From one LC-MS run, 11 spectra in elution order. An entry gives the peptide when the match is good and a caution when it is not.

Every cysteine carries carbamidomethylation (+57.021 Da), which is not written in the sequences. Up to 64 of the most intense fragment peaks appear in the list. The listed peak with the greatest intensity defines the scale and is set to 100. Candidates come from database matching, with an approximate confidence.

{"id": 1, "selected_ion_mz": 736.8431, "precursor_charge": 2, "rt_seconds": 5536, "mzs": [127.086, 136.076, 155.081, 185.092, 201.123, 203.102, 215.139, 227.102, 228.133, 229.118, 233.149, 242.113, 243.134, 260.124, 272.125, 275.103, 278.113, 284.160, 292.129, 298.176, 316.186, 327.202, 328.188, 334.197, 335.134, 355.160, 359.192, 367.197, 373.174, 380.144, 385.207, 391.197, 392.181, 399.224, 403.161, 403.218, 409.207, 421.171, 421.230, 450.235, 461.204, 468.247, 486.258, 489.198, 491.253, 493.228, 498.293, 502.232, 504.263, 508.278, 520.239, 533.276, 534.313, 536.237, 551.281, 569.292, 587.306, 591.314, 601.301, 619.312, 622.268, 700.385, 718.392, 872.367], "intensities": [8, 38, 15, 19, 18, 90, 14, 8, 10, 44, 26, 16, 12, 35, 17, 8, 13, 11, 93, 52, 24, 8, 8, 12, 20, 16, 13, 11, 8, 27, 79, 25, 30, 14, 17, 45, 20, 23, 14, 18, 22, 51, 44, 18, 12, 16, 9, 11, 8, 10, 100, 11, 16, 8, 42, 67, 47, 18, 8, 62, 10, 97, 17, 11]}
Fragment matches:
ion	m/z
y2-H2O	185.092
y2	203.102
a2	215.139
y3-H2O	242.113
b2	243.134
y3	260.124
y4	359.192
b8	872.367
Best hit: ELNEEAEGIEVGPS - 0.75

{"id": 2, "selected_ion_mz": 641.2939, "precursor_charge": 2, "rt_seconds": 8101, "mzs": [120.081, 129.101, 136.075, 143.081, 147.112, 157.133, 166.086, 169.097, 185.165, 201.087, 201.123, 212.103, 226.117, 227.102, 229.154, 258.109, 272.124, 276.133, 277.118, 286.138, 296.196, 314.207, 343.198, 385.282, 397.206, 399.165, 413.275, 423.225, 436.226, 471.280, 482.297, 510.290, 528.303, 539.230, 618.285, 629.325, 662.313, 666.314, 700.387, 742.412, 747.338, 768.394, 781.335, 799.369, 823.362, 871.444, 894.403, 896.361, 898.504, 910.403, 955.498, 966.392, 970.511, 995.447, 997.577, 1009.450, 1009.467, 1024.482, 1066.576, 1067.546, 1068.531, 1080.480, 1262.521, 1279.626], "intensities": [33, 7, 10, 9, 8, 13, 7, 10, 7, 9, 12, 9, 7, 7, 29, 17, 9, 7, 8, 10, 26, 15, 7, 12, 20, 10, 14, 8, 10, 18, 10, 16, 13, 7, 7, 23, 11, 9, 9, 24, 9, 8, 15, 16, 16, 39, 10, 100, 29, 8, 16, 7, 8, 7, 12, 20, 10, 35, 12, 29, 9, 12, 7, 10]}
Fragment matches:
ion	m/z
F immonium	120.081
y1-H2O	129.101
y1	147.112
b2	201.087
b3	272.124
y3	423.225
y5	666.314
y6	781.335
y7	896.361
y8	1009.450
y9	1080.480
Best hit: EAAIDDQDFEK via the M+1 peak - 0.90

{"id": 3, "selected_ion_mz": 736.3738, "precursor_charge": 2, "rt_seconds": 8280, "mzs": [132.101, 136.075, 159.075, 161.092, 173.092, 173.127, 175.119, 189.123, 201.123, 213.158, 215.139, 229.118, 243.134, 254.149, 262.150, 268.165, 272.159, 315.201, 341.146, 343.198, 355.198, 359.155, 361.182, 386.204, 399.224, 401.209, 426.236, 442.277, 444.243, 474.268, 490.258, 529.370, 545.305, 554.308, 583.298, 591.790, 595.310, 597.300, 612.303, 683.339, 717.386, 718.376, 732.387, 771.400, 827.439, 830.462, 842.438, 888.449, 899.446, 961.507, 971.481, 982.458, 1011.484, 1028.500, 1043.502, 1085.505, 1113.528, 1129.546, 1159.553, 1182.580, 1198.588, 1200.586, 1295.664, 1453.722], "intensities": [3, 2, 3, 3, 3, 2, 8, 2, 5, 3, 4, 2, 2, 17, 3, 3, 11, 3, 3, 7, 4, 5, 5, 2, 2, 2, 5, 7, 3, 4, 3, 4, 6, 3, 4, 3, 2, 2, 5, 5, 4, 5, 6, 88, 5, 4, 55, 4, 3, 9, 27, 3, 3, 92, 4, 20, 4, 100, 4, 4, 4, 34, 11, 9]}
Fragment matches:
ion	m/z
b2	159.075
internal AT	173.092
internal SL-CO	173.127
y1	175.119
internal SL	201.123
b3-H2O	254.149
b3	272.159
a4	315.201
b4	343.198
internal ATGE	359.155
y3	361.182
y7 2+	386.204
b5-H2O	426.236
b5	444.243
y4	474.268
y5	545.305
y12-H2O 2+	591.790
b7-H2O	612.303
b8-H2O	683.339
y7	771.400
y8	842.438
y9	971.481
y10-NH3	1011.484
y10	1028.500
y11	1129.546
y12	1200.586
y13-H2O	1295.664
Best hit: ASLATGEAPEAIADR - 0.99

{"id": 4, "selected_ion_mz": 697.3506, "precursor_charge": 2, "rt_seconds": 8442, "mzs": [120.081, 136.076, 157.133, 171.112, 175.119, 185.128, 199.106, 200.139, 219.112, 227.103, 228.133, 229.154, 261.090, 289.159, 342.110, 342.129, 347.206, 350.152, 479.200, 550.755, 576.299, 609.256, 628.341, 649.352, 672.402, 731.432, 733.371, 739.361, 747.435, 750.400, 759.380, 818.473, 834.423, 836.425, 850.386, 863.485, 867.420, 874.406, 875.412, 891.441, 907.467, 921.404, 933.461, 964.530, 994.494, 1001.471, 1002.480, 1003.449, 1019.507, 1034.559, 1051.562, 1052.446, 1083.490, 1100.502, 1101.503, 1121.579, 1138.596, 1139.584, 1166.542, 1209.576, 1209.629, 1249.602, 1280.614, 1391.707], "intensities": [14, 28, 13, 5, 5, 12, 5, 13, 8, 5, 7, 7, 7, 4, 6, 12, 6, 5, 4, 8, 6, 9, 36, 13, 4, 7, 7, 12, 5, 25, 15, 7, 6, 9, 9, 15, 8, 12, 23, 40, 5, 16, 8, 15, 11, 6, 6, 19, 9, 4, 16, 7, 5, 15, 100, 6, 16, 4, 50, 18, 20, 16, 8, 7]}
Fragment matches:
ion	m/z
Y immonium	136.076
a2	157.133
b2	185.128
y6	576.299
y7	739.361
y8	867.420
y10-H2O	1019.507
y12	1209.576
y13	1280.614
Best hit: IADGGLQYSGDIGK - 0.85
Organism: Schaalia odontolytica

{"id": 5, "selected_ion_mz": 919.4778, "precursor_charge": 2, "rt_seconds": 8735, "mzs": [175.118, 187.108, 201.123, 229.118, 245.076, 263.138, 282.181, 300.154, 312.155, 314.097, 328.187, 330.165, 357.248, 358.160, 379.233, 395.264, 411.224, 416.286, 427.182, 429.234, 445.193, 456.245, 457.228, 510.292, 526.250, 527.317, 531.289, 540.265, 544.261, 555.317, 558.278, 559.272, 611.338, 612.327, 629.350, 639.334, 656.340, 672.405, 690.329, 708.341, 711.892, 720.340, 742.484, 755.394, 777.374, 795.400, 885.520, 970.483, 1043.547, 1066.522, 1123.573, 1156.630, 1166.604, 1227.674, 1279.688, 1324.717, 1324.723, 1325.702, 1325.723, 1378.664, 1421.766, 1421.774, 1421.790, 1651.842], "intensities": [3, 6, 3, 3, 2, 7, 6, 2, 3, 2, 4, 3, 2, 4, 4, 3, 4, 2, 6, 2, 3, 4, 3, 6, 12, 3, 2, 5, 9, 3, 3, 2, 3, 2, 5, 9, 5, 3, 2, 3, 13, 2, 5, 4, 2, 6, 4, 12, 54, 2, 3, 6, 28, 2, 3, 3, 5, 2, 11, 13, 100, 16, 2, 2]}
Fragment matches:
ion	m/z
y1	175.118
internal PAL	282.181
internal PPAL	379.233
internal ALPE	411.224
b9	795.400
y11	1043.547
y12	1156.630
y13	1227.674
y14	1324.723
y15	1421.774
Best hit: SSGANPPALPESVAAATAAR - 0.75

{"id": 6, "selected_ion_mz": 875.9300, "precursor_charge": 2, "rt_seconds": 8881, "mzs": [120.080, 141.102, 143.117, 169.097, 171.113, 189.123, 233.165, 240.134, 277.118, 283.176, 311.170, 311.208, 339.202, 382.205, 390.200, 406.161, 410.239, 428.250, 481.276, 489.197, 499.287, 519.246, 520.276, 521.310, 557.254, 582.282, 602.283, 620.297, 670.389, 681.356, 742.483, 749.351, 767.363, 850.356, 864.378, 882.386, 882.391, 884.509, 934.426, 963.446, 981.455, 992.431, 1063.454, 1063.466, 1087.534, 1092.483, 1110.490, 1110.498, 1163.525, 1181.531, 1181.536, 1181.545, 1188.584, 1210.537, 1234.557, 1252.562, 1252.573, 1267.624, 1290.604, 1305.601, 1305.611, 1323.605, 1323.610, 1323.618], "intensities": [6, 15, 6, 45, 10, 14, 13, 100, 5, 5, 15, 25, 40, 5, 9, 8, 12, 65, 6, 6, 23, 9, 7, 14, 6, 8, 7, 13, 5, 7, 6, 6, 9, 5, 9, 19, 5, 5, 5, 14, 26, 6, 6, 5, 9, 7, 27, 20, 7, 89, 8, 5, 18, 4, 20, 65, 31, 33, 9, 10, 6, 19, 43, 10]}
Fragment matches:
ion	m/z
F immonium	120.080
y2-H2O	171.113
y2	189.123
a2	233.165
internal AAP	240.134
internal AAAP	311.170
internal PAAV	339.202
b3	390.200
internal FEE	406.161
y5	428.250
y6	499.287
b4	519.246
b5-H2O	602.283
b5	620.297
b6-H2O	749.351
b6	767.363
b7-H2O	864.378
b7	882.386
b8-H2O	963.446
b8	981.455
b9-H2O	1092.483
b9	1110.498
b10-H2O	1163.525
b10	1181.536
b11-H2O	1234.557
b11	1252.573
b12-H2O	1305.601
b12	1323.610
Best hit: LFEETFDVEAAAPAAVA - 0.99
Organism: Schaalia odontolytica

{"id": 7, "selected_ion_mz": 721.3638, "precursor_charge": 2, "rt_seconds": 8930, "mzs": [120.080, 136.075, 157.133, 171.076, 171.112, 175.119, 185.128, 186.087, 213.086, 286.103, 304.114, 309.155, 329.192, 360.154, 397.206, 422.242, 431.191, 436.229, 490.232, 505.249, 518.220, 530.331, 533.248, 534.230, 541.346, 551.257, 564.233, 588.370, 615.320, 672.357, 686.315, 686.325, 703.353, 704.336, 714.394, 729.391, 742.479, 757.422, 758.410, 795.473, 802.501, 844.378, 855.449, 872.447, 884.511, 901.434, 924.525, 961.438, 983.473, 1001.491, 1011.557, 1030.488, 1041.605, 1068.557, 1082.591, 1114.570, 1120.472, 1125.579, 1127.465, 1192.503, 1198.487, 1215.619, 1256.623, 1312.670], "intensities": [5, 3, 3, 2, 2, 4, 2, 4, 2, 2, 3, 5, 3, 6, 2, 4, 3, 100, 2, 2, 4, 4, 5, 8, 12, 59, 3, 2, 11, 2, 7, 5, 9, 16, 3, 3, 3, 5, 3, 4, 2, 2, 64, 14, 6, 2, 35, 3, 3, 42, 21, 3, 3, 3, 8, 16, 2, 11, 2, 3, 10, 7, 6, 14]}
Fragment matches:
ion	m/z
y1	175.119
b2	186.087
y3	329.192
y9	855.449
y12	1068.557
y13	1125.579
y14	1256.623
Best hit: GQMGGGVPGMGALPGR - 0.90
Organism: Schaalia odontolytica

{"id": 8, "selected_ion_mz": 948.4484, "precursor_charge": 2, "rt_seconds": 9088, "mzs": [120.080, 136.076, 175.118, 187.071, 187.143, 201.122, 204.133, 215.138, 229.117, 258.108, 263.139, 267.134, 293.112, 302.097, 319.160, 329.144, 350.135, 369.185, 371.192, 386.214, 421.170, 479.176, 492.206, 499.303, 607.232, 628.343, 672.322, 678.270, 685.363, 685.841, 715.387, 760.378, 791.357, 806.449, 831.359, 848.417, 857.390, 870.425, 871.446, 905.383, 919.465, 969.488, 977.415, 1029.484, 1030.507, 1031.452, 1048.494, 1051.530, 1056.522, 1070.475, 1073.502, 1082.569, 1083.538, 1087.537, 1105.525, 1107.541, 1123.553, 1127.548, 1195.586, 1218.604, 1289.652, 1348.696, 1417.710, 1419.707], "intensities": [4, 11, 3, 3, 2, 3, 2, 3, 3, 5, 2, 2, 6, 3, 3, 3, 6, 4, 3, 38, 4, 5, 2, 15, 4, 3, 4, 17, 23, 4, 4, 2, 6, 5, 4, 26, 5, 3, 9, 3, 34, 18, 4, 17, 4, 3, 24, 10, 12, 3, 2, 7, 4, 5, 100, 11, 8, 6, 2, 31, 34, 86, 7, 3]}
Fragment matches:
ion	m/z
Y immonium	136.076
y1	175.118
b2	187.071
internal EQ	258.108
internal YE	293.112
internal EQA	329.144
b3	350.135
y4-NH3	369.185
internal ALGE	371.192
y4	386.214
internal YEQ	421.170
b4	479.176
internal AYEQ	492.206
y5	499.303
b5	607.232
y6	628.343
b6	678.270
y7	685.363
b7	791.357
b8-NH3	831.359
y8	848.417
y9	919.465
b9	977.415
y10-H2O	1030.507
b10-NH3	1031.452
y10	1048.494
y11-H2O	1087.537
y11	1105.525
y12	1218.604
y13	1289.652
y14	1417.710
Best hit: DAYEQALGEAYGELPGGR - 0.99
Organism: Schaalia odontolytica

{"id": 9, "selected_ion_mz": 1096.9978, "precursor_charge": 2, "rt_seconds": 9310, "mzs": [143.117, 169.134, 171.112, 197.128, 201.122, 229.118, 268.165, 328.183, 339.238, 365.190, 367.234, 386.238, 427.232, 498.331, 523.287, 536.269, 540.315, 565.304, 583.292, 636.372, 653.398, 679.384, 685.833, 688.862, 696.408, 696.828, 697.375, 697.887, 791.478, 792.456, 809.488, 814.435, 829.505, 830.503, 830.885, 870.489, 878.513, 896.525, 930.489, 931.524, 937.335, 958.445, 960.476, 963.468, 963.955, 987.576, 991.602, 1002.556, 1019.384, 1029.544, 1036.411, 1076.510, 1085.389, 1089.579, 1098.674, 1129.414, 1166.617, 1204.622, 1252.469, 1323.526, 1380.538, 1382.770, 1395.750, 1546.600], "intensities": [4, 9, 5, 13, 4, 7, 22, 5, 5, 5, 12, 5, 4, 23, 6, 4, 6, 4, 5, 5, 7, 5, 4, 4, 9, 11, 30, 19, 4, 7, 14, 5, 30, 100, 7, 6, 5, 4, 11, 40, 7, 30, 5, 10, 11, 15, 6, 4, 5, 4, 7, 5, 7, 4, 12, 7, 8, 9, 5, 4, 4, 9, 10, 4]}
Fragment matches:
ion	m/z
y5	498.331
y9	870.489
b9	937.335
b10-NH3	1019.384
b10	1036.411
b12	1252.469
b13	1323.526
b14	1380.538
b16-H2O	1546.600
Best hit: AMFDDAGNDVSEAGPSMPVAVL - 0.85
Organism: Schaalia odontolytica

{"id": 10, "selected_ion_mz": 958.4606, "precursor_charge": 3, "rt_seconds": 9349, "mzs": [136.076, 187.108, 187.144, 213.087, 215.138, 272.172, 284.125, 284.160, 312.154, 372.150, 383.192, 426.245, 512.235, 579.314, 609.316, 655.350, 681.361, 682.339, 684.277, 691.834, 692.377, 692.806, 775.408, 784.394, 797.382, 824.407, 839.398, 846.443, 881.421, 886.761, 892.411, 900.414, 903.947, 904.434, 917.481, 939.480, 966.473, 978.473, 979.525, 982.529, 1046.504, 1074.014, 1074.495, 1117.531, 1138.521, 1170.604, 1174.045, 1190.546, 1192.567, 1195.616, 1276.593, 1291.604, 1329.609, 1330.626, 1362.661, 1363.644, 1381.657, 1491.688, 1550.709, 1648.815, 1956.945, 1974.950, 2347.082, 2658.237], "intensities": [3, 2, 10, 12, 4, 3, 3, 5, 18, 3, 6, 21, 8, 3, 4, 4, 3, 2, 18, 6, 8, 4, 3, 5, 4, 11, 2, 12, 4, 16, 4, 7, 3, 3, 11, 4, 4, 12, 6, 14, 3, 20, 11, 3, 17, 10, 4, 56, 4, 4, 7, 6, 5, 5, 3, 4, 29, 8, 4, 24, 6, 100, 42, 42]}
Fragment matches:
ion	m/z
a2	187.144
internal PD	213.087
b2	215.138
internal DPA	284.125
internal PDV	312.154
internal PDVA	383.192
y4	426.245
internal PDVAE	512.235
b6-H2O	579.314
y6	655.350
y7	784.394
y17 2+	903.947
y8-NH3	904.434
y9	978.473
y21 2+	1074.014
y22 2+	1138.521
y23 2+	1174.045
y11	1190.546
y12	1291.604
y26 2+	1329.609
y13	1362.661
b14	1381.657
y14	1491.688
y19-H2O	1956.945
y19	1974.950
y23	2347.082
y26	2658.237
Best hit: TLPDVAEGDPATLTEATPDGHETQPPGR via the M+1 peak - 0.98
Organism: Schaalia odontolytica

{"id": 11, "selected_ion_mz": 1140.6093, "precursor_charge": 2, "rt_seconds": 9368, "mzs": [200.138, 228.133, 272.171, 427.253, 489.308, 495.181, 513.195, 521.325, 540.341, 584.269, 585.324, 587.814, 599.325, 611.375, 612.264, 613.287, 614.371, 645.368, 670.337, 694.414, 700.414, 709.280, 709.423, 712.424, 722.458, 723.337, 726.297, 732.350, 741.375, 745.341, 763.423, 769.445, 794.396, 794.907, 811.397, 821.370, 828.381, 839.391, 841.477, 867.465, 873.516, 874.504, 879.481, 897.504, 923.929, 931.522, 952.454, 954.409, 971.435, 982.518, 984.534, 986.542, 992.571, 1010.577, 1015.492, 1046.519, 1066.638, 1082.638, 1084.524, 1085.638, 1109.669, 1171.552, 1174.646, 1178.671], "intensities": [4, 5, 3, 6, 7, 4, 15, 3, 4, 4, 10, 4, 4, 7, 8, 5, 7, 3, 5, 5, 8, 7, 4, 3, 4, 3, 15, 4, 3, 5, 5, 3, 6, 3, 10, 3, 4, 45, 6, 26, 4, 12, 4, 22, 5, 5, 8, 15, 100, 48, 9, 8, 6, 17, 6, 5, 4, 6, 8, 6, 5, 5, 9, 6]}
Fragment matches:
ion	m/z
y2-H2O	228.133
b4	427.253
internal PEGGGD	513.195
b5	540.341
b6	611.375
y6-H2O	613.287
b7-H2O	694.414
b7	712.424
y8	745.341
b9-H2O	879.481
b9	897.504
y10-NH3	954.409
y10	971.435
b10-H2O	992.571
b10	1010.577
y11	1084.524
b11	1109.669
y12	1171.552
b12-H2O	1178.671
Best hit: ALELLATQGLVSIPEGGGDVNIN - 0.90
Organism: Schaalia odontolytica

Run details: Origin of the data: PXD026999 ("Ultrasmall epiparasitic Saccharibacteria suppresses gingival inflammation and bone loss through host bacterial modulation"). Source species: Schaalia odontolytica. The study asks how association with the ultrasmall epibiont Saccharibacteria (TM7) changes its host bacterium Schaalia odontolytica XH001 and its ability to induce periodontal inflammation. Cell wall proteomes of XH001 cultures with and without the TM7 epibiont (5 biological replicates each) were compared by nanoLC-MS/MS. Conditions of this sample: material: cell wall; medium: brain heart infusion (BHI) broth; time: 24 h growth; extract: mutanolysin-released cell wall proteins. Proteolytic enzyme: trypsin. The experiment used Orbitrap Fusion as its mass spectrometer.